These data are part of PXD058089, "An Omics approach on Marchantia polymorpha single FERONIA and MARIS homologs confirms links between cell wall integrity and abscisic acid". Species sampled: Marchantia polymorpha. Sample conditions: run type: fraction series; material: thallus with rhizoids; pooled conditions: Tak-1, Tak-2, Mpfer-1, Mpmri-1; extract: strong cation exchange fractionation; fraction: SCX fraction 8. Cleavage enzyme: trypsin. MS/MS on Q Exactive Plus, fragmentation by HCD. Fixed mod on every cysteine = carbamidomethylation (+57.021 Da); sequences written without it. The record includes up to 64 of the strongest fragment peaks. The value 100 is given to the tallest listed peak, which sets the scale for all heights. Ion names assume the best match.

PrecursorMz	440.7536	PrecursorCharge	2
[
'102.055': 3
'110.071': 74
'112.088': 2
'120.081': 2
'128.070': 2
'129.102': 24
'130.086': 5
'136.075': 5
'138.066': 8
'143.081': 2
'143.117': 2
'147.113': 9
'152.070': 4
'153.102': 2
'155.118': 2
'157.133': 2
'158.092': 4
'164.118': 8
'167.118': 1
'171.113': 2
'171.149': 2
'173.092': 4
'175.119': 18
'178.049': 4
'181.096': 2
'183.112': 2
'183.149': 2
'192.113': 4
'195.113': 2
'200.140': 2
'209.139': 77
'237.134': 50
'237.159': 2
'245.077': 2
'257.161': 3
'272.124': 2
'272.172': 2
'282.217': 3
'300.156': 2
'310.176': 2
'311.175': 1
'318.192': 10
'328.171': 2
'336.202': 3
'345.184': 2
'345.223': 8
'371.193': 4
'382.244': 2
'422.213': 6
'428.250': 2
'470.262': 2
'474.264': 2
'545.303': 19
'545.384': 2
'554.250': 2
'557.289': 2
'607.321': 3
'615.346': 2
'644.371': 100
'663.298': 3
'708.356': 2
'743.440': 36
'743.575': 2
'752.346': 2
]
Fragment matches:
ion	m/z
Imm-E	102.06
Imm-H	110.07
Imm-R-NH3	112.09
int(VA-CO)	143.12
y1-NH3	158.09
int(VA)	171.11
y1	175.12
a2	209.14
b2	237.13
y2-NH3	257.16
int(AEA)	272.12
int(VAE)	300.16
b3-H2O	318.19
b3	336.20
y3	345.22
int(VAEA)	371.19
y4	474.26
y5	545.30
b6	607.32
y6	644.37
y7	743.44
Potential peptides: {"HVVAEAVR": 0.99}
Mods: none
Theoretical neutral mass: 879.4926 Da
Precursor mass error: -0.0 ppm
Matched intensity: 75%
Bond coverage: 7 of 7
Stretches of unproven order: none